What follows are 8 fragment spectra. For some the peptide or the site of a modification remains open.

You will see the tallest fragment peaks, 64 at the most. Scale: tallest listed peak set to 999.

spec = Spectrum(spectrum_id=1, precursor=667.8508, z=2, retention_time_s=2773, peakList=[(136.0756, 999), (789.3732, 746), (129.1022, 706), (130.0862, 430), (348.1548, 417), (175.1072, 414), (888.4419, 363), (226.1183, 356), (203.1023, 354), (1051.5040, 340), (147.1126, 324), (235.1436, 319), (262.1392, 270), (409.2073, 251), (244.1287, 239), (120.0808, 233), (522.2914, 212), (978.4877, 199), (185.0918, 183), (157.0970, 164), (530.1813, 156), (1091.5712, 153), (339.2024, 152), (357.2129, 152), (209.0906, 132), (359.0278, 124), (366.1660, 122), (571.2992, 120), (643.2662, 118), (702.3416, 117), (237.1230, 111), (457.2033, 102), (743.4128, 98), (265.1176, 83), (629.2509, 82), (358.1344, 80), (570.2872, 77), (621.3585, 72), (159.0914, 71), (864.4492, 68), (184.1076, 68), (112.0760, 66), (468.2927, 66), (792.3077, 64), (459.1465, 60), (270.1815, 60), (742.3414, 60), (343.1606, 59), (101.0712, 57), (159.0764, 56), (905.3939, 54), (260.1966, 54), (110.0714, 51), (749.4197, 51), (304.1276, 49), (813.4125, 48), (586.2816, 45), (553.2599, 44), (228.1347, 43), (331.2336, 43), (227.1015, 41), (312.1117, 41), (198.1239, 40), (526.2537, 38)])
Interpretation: DKLNN[Deamidated]QVLFDK
Certainty: highly likely, 95%
Formula: C59H95N15O20 | Monoisotopic mass: 1333.6878 Da | Backbone bonds with an ion: 9 of 10 | Stretches of unproven order: D1-K2
Annotated peaks: imm Q = 101.0712, imm F = 120.0808, y1-H2O = 129.1022, y1-NH3 = 130.0862, y1 = 147.1126, b2-H2O = 226.1183, b2-NH3 = 227.1015, b2 = 244.1287, y2 = 262.1392, b3-H2O = 339.2024, internal LNN[Deamidated] = 343.1606, b3 = 357.2129, internal NN[Deamidated]Q = 358.1344, y3 = 409.2073, internal NN[Deamidated]QV = 457.2033, y4 = 522.2914, b5 = 586.2816, y5 = 621.3585, y6 = 749.4197, b7 = 813.4125, y7 = 864.4492, y8 = 978.4877, y9 = 1091.5712

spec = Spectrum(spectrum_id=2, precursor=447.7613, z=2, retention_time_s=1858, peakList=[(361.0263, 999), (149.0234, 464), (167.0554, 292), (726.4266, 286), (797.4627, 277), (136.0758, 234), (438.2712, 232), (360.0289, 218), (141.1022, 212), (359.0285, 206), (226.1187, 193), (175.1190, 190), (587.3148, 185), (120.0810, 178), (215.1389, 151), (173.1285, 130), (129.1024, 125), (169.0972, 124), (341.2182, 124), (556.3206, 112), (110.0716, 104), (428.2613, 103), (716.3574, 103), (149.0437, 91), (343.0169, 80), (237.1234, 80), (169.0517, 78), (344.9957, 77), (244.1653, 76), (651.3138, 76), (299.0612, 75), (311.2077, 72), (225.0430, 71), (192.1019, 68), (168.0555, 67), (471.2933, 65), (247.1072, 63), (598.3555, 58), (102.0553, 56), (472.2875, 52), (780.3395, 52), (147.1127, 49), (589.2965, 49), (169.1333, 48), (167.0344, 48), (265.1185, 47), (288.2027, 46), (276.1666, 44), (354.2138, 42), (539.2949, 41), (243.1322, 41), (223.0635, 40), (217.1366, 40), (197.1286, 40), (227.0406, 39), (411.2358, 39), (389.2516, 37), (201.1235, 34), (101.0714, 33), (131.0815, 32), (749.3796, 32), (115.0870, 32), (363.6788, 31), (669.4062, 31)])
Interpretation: PAGLQGPVR
Certainty: almost certain, 99%
Formula: C39H67N13O11 | Monoisotopic mass: 893.5083 Da | Backbone bonds with an ion: 6 of 8 | Stretches of unproven order: G6-V8
Annotated peaks: imm Q = 101.0714, a2 = 141.1022, b2 = 169.0972, y1 = 175.1190, b3 = 226.1187, y3-NH3 = 354.2138, y4-NH3 = 411.2358, y4 = 428.2613, y5-NH3 = 539.2949, y5 = 556.3206, y6 = 669.4062, y7 = 726.4266, y8 = 797.4627

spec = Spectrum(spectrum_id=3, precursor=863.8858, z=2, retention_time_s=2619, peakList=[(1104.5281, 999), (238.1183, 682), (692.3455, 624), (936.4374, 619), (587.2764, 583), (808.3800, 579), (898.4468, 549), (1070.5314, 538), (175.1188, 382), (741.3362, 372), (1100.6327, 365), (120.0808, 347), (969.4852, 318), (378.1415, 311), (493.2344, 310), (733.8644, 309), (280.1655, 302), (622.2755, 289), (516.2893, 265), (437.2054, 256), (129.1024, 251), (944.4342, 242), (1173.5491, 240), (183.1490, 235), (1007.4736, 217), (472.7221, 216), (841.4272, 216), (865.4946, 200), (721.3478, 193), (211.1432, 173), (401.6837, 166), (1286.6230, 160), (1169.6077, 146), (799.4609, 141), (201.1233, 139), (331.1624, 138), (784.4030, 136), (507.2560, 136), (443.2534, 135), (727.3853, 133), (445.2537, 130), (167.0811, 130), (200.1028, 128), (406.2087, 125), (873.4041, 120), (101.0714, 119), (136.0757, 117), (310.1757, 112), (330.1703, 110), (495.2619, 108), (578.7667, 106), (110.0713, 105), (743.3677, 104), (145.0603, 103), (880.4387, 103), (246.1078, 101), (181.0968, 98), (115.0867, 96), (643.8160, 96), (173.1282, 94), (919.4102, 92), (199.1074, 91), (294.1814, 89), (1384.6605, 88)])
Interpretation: SGTPLS[Phospho]PAQSVESSGSR
Certainty: almost certain, 99%
Formula: C66H112N21O31P | Monoisotopic mass: 1725.7571 Da | Backbone bonds with an ion: 11 of 16 | Stretches of unproven order: S1-G2, P4-S6, S14-S16
Annotated peaks: imm Q = 101.0714, b2 = 145.0603, y1 = 175.1188, internal TP-H2O = 181.0968, internal PL-CO = 183.1490, internal TP = 199.1074, internal AQ = 200.1028, internal PL = 211.1432, b3 = 246.1078, internal PLS[Phospho] = 378.1415, y4 = 406.2087, y5 = 493.2344, y12-H3PO4++ = 587.2764, y6 = 622.2755, y13-H3PO4++ = 643.8160, y14-H3PO4++ = 692.3455, y7 = 721.3478, y14++ = 741.3362, y8 = 808.3800, y9 = 936.4374, y10 = 1007.4736, y11 = 1104.5281, y12-H3PO4 = 1173.5491, y13-H3PO4 = 1286.6230

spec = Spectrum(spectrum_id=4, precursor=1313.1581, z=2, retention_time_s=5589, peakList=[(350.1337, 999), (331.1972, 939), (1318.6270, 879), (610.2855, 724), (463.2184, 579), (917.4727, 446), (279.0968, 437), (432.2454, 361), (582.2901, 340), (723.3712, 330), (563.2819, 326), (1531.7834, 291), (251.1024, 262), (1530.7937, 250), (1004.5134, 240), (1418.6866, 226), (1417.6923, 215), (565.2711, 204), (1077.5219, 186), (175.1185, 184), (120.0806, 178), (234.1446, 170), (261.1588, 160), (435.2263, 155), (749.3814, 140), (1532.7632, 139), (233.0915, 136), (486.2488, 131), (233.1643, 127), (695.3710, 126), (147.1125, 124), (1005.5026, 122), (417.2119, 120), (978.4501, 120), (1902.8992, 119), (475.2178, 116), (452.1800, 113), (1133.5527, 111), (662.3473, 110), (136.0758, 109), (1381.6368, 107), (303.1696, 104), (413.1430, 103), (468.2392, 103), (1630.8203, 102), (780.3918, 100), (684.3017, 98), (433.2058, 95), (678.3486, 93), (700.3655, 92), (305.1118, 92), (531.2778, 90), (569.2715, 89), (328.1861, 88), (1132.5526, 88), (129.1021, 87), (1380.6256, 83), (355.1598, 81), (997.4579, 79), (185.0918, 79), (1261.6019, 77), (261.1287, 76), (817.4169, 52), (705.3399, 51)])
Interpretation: N[Deamidated]YALFIGDTVLVGEQSPASVMTPSK
Certainty: almost certain, 98%
Formula: C117H185N27O39S | Monoisotopic mass: 2624.3044 Da | Backbone bonds with an ion: 20 of 24 | Stretches of unproven order: N1-Y2, D8-V10, P17-A18
Annotated peaks: imm F = 120.0806, y1-H2O = 129.1021, imm Y = 136.0758, y1 = 147.1125, internal SP = 185.0918, internal LF-CO = 233.1643, y2 = 234.1446, a2 = 251.1024, internal LF = 261.1588, b2 = 279.0968, y3 = 331.1972, b3 = 350.1337, y4 = 432.2454, internal FIGD = 433.2058, b4 = 463.2184, y5 = 563.2819, a5 = 582.2901, b5 = 610.2855, y6 = 662.3473, a6 = 695.3710, b6 = 723.3712, y7 = 749.3814, b7 = 780.3918, y9 = 917.4727, b9-H2O = 978.4501, y10 = 1004.5134, b10-H2O = 1077.5219, y11 = 1132.5526, y11 M+1 = 1133.5527, y12 = 1261.6019, y13 = 1318.6270, y14 = 1417.6923, y14 M+1 = 1418.6866, y15 = 1530.7937

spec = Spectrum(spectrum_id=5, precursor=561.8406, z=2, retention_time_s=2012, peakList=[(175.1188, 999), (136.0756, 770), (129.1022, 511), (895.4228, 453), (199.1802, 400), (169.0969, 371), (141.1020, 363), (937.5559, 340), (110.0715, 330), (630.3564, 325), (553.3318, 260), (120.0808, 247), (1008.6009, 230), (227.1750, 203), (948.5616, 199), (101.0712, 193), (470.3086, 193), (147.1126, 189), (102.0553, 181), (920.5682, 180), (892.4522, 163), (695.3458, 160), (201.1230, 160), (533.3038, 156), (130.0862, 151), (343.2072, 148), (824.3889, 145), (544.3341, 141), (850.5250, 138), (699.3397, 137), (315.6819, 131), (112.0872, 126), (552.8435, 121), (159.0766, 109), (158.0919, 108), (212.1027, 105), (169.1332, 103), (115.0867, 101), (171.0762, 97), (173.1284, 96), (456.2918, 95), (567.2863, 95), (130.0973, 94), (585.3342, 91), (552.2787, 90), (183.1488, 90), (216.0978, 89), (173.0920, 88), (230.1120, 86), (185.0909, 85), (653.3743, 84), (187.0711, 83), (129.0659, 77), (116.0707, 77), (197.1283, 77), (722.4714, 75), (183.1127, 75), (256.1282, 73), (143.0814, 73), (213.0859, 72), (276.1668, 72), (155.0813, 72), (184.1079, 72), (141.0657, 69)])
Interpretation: PASGALRPVVR
Certainty: more likely than not, 65%
Annotated peaks: imm R-NH3 = 112.0872, a2 = 141.1020, y1-NH3 = 158.0919, b2 = 169.0969, y1 = 175.1188, internal ASG = 216.0978, b3 = 256.1282, y4 = 470.3086, precursor-NH3++ = 553.3318, b7 = 653.3743, y6-NH3 = 722.4714, y8-NH3 = 850.5250, a10 = 920.5682, y9-NH3 = 937.5559, b10 = 948.5616, y10-NH3 = 1008.6009

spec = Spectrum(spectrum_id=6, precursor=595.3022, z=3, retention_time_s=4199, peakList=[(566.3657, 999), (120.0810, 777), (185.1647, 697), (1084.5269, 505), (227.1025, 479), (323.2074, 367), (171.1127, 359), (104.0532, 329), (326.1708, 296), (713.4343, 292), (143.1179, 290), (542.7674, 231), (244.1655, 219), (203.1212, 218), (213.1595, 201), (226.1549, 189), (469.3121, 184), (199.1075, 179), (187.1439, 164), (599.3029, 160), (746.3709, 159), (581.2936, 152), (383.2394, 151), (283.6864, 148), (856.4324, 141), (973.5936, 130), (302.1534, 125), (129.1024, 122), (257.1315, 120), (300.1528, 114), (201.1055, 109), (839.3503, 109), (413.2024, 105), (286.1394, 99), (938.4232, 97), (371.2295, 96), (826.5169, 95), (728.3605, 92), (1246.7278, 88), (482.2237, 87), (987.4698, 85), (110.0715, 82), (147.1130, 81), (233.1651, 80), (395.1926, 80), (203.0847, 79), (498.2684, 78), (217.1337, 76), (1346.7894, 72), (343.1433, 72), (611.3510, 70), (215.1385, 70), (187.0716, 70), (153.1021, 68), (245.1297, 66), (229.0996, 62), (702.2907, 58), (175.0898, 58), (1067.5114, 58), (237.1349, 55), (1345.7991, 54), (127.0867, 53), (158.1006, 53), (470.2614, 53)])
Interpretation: VAMVN[Deamidated]AIPMNMLDHVK
Certainty: highly likely, 95%
Formula: C77H130N20O22S3 | Monoisotopic mass: 1782.8831 Da | Backbone bonds with an ion: 10 of 15 | Stretches of unproven order: V1-A2, V4-A6, N10-M11, H14-V15
Annotated peaks: imm M = 104.0532, imm H = 110.0715, y1-H2O = 129.1024, a2 = 143.1179, y1 = 147.1130, b2-H2O = 153.1021, b2 = 171.1127, internal VN[Deamidated]A = 286.1394, internal N[Deamidated]AI = 300.1528, b3 = 302.1534, internal PMN = 343.1433, y3 = 383.2394, y4 = 498.2684, y9++ = 542.7674, y10++ = 599.3029, y5 = 611.3510, internal PMNMLD = 702.2907, y7 = 856.4324, y8 = 987.4698, y9 = 1084.5269

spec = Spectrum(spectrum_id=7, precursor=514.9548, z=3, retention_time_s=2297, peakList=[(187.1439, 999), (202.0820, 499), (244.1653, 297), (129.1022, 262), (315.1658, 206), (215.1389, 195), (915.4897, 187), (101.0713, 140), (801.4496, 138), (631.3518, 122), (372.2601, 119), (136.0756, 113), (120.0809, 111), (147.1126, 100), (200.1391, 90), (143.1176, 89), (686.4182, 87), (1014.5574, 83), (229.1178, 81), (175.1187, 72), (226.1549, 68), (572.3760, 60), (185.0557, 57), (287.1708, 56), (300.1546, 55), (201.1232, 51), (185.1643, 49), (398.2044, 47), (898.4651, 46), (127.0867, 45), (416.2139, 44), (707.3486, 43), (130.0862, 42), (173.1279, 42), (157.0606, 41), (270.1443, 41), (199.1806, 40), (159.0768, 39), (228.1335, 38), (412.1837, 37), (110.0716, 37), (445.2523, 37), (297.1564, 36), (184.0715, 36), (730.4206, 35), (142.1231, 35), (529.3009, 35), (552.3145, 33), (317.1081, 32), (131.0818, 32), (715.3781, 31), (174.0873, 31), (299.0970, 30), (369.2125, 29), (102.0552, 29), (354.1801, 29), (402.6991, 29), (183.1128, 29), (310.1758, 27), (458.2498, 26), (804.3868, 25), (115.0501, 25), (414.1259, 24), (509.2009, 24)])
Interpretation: TLSNIVNN[Deamidated]NSIKPK
Certainty: highly likely, 90%
Formula: C66H115N19O23 | Monoisotopic mass: 1541.8413 Da | Backbone bonds with an ion: 10 of 13 | Stretches of unproven order: T1-L2, S3-N4, S10-I11
Annotated peaks: y1-H2O = 129.1022, y1-NH3 = 130.0862, y1 = 147.1126, internal LS-CO = 173.1279, internal SN-CO = 174.0873, internal LS-H2O = 183.1128, internal SN-H2O = 184.0715, a2 = 187.1439, internal NI-CO = 200.1391, internal LS = 201.1232, internal SN = 202.0820, b2 = 215.1389, y2-H2O = 226.1549, internal NI = 228.1335, y2 = 244.1653, internal LSN-H2O = 297.1564, internal N[Deamidated]NS-H2O = 299.0970, internal LSN = 315.1658, internal N[Deamidated]NS = 317.1081, y3 = 372.2601, b4-H2O = 398.2044, b4 = 416.2139, y8++ = 458.2498, b5 = 529.3009, y5 = 572.3760, y6 = 686.4182, y7 = 801.4496, y8-NH3 = 898.4651, y8 = 915.4897, y9 = 1014.5574

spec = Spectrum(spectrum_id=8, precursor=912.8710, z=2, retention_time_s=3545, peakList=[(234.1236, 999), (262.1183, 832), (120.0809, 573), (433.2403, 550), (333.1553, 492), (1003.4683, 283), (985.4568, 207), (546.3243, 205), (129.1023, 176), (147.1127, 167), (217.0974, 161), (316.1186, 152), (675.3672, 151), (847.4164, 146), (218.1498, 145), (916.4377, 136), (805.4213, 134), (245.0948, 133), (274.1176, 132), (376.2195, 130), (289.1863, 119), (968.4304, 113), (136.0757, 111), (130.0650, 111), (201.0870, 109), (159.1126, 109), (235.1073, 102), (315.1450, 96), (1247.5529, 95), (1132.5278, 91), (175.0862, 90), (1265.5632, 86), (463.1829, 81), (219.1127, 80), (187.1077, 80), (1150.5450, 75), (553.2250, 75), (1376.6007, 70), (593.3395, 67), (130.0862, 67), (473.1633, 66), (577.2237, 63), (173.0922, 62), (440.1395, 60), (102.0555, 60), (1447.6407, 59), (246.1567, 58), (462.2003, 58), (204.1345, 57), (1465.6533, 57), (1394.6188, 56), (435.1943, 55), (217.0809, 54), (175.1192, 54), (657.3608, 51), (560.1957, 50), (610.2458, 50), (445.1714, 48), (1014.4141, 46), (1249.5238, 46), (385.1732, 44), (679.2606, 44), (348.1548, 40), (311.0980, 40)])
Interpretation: NFAEDFSS[Phospho]GDEIGSAAK
Certainty: almost certain, 98%
Formula: C74H110N19O33P | Monoisotopic mass: 1823.7251 Da | Backbone bonds with an ion: 13 of 16 | Stretches of unproven order: N1-F2, F6-S7, G9-D10
Annotated peaks: imm E = 102.0555, imm F = 120.0809, y1-H2O = 129.1023, y1-NH3 = 130.0862, y1 = 147.1127, internal AE-CO = 173.0922, internal AE = 201.0870, internal FS-H2O = 217.0974, y2 = 218.1498, internal FA = 219.1127, a2 = 234.1236, internal FS = 235.1073, b2-NH3 = 245.0948, b2 = 262.1183, y3 = 289.1863, b3-H2O = 315.1450, b3 = 333.1553, internal FAE = 348.1548, y4 = 376.2195, y5 = 433.2403, b4-NH3 = 445.1714, b4 = 462.2003, internal FAED = 463.1829, y6 = 546.3243, b5-NH3 = 560.1957, b5 = 577.2237, y7-H2O = 657.3608, y7 = 675.3672, y9 = 847.4164, y10-H3PO4 = 916.4377, y11-H3PO4 = 1003.4683, y10 = 1014.4141, y12-H3PO4 = 1150.5450, y13-H3PO4 = 1265.5632, y14-H3PO4 = 1394.6188, y15-H3PO4 = 1465.6533

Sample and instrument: Organism: Drosophila melanogaster. Digestion: trypsin. Instrument and fragmentation method: Q Exactive, HCD.